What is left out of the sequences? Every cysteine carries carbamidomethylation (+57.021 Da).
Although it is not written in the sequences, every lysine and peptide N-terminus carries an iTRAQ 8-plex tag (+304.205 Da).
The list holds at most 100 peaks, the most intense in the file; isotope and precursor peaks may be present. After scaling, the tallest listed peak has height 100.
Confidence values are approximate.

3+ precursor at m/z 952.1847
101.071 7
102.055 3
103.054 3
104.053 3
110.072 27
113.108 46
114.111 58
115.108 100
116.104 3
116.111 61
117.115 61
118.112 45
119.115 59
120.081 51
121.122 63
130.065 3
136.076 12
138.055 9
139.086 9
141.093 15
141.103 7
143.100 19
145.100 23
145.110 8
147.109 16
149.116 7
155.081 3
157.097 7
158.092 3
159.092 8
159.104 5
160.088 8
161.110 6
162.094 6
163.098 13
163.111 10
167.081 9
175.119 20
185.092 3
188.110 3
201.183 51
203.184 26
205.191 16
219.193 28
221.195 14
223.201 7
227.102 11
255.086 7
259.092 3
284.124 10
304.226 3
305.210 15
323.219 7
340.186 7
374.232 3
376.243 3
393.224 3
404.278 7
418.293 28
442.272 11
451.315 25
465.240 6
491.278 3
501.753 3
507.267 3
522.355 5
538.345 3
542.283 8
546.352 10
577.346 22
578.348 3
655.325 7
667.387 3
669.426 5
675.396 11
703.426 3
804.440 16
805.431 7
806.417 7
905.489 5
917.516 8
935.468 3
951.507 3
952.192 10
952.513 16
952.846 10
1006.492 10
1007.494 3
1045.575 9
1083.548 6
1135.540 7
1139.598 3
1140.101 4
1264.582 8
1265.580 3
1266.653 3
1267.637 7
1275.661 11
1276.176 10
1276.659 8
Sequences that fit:
1) LQEEIQLKEEAENN[+0.9840]LAAFR (prob. 95%)
Modified residues: deamidation on N14
Elemental formula: C111[13C]14H204N32[15N]2O41
Theoretical neutral mass: 2853.5334 Da
Mass error: -0.4 ppm
Share of listed intensity explained: 50%
Backbone bonds with an ion: 14 of 18
Source protein: Desmin (DES, P17661)
Location: 194-212
Organism: Homo sapiens
Marked peaks:
101.071  imm(Q)
102.055  imm(E)
113.108  reporter ion
114.111  reporter ion
115.108  reporter ion
116.104  reporter ion
116.111  reporter ion
117.115  reporter ion
118.112  reporter ion
119.115  reporter ion
121.122  reporter ion
158.092  y1-NH3
175.119  y1
393.224  y3
418.293  b1
546.352  b2
577.346  y5
578.348  y5 isotope
675.396  b3
804.440  b4
806.417  y7
905.489  y13++
917.516  b5
935.468  y8
1006.492  y9
1007.494  y9 isotope
1045.575  b6
1135.540  y10
1139.598  b14++
1140.101  b14++ isotope
1264.582  y11
1265.580  y11 isotope

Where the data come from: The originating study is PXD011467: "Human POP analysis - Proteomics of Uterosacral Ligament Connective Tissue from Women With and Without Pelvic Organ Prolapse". In terms of species, the sample is from Homo sapiens. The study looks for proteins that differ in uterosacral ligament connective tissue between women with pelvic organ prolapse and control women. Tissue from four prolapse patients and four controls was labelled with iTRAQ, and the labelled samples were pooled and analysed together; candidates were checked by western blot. Digestion: trypsin. MS used: Q Exactive.